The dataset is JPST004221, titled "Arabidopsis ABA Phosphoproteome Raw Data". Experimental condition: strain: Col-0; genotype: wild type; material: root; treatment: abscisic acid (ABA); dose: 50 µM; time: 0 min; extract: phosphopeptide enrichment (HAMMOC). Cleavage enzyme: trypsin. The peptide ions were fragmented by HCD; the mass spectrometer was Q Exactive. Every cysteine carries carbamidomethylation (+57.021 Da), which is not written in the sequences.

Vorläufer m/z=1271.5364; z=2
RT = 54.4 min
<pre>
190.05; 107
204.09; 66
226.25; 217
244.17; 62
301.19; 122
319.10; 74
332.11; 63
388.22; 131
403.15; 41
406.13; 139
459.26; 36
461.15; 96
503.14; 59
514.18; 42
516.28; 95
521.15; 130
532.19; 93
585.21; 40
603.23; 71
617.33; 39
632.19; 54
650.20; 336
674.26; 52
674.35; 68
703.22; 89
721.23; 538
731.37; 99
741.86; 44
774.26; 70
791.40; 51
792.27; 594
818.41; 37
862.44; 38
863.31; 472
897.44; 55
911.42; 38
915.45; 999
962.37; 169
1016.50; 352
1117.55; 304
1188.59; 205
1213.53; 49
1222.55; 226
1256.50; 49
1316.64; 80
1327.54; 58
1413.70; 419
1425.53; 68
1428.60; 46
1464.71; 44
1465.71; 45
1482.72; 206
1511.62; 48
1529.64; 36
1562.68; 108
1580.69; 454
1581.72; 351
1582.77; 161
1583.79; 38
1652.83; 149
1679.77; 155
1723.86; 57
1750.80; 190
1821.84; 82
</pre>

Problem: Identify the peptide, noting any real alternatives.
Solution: {"[+42.0106]-M[+15.9949]ESDEAAAVS[+79.9663]PQATTPSGGTGASGPK": 0.99}

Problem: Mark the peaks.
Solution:
  244.17 y2
  301.19 y3
  388.22 y4
  459.26 y5
  516.28 y6
  617.33 y7
  674.35 y8
  731.37 y9
  818.41 y10
  915.45 y11
  1016.50 y12
  1117.55 y13
  1188.59 y14
  1316.64 y15
  1413.70 y16
  1580.69 y17
  1679.77 y18
  1750.80 y19
  1821.84 y20
  911.42 y20++
  190.05 b1
  319.10 b2
  406.13 b3
  521.15 b4
  650.20 b5
  721.23 b6
  792.27 b7
  863.31 b8
  962.37 b9
  1425.53 b13
  897.44 y11-H2O
  1482.72 y17-H3PO4
  1562.68 y17-H2O
  741.86 y17-H3PO4++
  791.40 y18-H3PO4++
  1652.83 y19-H3PO4
  1723.86 y20-H3PO4
  862.44 y20-H3PO4++
  503.14 b4-H2O
  632.19 b5-H2O
  703.22 b6-H2O
  774.26 b7-H2O
  1256.50 b12-H3PO4
  1327.54 b13-H3PO4
  1428.60 b14-H3PO4
  1529.64 b15-H3PO4
  1222.55 precursor-H3PO4++
  332.11 internal ESD
  403.15 internal SDEA
  461.15 internal ESDE